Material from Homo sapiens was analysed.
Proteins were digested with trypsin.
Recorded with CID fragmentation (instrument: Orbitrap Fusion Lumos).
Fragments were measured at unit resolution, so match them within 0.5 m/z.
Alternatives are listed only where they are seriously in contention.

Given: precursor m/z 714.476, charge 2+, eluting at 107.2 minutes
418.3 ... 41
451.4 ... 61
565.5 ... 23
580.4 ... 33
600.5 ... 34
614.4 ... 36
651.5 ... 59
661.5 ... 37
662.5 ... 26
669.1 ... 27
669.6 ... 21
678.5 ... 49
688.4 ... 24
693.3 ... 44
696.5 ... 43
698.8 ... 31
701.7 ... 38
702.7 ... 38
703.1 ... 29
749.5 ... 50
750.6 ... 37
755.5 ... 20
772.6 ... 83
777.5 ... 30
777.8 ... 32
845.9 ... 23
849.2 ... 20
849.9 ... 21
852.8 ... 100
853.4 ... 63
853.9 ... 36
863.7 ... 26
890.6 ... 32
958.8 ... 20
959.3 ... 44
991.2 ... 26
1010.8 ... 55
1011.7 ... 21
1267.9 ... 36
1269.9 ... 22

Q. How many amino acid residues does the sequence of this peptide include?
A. 7 residues long.

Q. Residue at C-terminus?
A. Lysine (K).

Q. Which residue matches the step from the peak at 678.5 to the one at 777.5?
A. Taking the difference yields 99.0, in agreement with valine (V), residue mass 99.1.

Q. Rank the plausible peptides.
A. {"[TMTpro]-IFLVISK[TMTpro]": 0.99}

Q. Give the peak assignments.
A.
ion	m/z
y1	451.4
y3	651.5
y6	1010.8
b3	678.5
b1	418.3
y4	750.6
b5	890.6
b4	777.5
y5	863.7
b2	565.5
y6 13C	1011.7

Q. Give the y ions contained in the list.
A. y1, y3, y4, y5 and y6.

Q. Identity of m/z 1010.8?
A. Ion: y6. m/z: 1010.8. Corresponds to the last 6 residues (FLVISK), charge 1+.

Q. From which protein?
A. RNA-binding protein 45 (RBM45, Q8IUH3), residues 28 to 34.

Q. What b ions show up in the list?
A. b1, b2, b3, b4 and b5.